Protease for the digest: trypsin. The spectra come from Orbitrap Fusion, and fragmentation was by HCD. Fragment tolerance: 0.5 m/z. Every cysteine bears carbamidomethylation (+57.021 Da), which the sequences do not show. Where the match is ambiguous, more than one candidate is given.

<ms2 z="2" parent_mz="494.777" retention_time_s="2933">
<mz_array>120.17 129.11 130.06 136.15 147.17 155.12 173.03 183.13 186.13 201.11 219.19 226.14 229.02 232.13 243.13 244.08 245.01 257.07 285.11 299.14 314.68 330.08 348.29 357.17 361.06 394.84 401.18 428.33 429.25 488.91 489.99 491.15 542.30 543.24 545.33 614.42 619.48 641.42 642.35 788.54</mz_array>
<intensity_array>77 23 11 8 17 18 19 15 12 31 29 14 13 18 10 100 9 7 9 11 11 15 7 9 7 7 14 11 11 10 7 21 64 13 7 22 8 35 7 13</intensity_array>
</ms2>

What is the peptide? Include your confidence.
EAFVNALPK
Estimated confidence: confident, 99%

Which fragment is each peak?
147.17 (y1), 244.08 (y2), 357.17 (y3), 428.33 (y4), 542.30 (y5), 641.42 (y6), 788.54 (y7), 394.84 (y7^2), 201.11 (b2), 348.29 (b3), 129.11 (y1-H2O), 226.14 (y2-H2O), 183.13 (b2-H2O), 330.08 (b3-H2O), 173.03 (a2), 120.17 (imm F), 642.35 (y6 iso1)

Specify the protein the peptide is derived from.
Protein translocase subunit SecD (secD, A0A1S1P3C0), residues 34 to 42.

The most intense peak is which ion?
You are looking at y2 at m/z 244.08, which corresponds to the last 2 residues (PK), charge 1+.

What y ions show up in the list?
y1, y2, y3, y4, y5, y6 and y7.